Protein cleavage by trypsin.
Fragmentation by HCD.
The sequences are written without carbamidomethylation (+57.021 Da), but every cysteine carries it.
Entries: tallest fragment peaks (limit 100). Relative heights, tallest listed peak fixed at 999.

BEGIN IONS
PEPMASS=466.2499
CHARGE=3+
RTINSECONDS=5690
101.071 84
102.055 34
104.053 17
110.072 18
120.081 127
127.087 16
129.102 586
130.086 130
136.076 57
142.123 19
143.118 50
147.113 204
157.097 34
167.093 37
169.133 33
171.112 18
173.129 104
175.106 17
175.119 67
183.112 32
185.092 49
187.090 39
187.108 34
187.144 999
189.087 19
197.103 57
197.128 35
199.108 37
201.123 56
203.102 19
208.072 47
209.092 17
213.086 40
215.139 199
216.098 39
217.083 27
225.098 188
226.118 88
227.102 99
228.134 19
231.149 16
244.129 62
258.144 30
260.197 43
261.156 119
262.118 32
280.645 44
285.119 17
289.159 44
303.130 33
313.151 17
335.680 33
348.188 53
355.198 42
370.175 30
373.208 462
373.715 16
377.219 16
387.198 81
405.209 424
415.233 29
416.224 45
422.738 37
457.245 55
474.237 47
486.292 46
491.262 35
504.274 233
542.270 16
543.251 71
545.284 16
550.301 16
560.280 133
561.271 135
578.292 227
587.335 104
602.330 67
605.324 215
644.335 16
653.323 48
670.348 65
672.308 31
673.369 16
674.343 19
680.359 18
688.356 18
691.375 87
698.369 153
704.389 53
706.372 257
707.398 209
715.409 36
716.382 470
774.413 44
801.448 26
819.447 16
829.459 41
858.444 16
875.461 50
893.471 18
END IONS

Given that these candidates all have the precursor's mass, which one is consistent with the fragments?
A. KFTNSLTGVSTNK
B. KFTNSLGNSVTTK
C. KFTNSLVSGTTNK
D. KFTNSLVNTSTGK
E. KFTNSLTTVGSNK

E. A count of matched b and y ions gives 9 for A, 8 for B, 8 for C, 7 for D and 12 for E.

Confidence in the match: 0.99
Assigned peaks:
y1-H2O 129.10
y4 405.21
y7 706.37
y5 504.27
b5 578.29
y6 605.32
y1 147.11
b5-NH3 561.27
b5-H2O 560.28
y1-NH3 130.09
imm(F) 120.08
y2 261.16
b6 691.38
y4-H2O 387.20
y2-NH3 244.13
y3 348.19
b8-H2O 875.46
b4-NH3 474.24
b7-H2O 774.41
b5-H2O++ 280.65
b4 491.26
TNS internal 303.13
TVG internal 258.14
y8-H2O 801.45
b6-NH3 674.34
y7-H2O 688.36
b8 893.47
TNS-H2O internal 285.12
b3 377.22
a5 550.30
b6-H2O 673.37